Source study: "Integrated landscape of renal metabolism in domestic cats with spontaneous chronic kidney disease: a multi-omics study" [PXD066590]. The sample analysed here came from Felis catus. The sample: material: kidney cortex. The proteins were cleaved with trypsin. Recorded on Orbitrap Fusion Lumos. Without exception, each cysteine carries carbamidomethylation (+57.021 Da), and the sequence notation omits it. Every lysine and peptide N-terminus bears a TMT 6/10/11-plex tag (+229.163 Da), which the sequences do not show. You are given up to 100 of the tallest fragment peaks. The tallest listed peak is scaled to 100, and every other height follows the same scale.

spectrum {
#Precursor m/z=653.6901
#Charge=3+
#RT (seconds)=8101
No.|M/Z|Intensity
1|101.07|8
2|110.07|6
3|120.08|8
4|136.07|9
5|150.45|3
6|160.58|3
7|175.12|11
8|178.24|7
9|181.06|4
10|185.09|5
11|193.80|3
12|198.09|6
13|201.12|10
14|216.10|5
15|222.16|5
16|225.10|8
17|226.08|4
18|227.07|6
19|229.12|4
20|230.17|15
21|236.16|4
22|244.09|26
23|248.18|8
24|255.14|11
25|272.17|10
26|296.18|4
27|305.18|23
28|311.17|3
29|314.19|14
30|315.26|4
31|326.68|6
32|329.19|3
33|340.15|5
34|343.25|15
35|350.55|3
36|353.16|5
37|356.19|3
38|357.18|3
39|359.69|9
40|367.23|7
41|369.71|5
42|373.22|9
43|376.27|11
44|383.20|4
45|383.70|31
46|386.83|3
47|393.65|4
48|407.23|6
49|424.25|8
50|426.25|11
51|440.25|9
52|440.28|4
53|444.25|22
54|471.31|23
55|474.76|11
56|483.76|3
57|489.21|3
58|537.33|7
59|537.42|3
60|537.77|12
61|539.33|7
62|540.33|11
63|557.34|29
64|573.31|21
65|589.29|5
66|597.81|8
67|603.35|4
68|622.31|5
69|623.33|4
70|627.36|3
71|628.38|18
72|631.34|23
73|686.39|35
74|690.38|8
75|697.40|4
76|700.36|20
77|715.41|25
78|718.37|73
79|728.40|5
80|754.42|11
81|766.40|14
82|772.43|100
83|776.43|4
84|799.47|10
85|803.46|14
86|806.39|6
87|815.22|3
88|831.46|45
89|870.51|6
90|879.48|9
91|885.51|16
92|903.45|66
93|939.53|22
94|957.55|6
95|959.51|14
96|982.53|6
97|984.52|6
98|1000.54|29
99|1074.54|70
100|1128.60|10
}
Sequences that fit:
#1 IQCSLQDIGSALATPR, near certain, 99%
Modified residues: only the fixed ones | Elemental formula: C80[13C]4H144N23[15N]O27S | Intensity explained: 57% | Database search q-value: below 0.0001 | Protein match: Cobalamin adenosyltransferase-like domain-containing protein (MMAB, A0ABI8AGD9) | Position in protein: 111-126 | Residues the ladder does not order: none
Ions assigned:
101.07  imm Q
175.12  y1
198.09  int. GSA-H2O
201.12  int. SL
216.10  int. GSA
229.12  int. DI
230.17  intact tag
244.09  int. QD
255.14  y2-NH3
272.17  y2
315.26  a1
343.25  b1
356.19  y3-NH3
357.18  int. LQD
373.22  y3
426.25  y4-H2O
444.25  y4
471.31  b2
557.34  y5
603.35  a3
628.38  y6
631.34  b3
690.38  a4
697.40  y7-H2O
700.36  b4-H2O
715.41  y7
718.37  b4
754.42  y8-H2O
772.43  y8
803.46  a5
831.46  b5
885.51  y9
959.51  b6
982.53  y10-H2O
1000.54  y10
1074.54  b7
1128.60  y11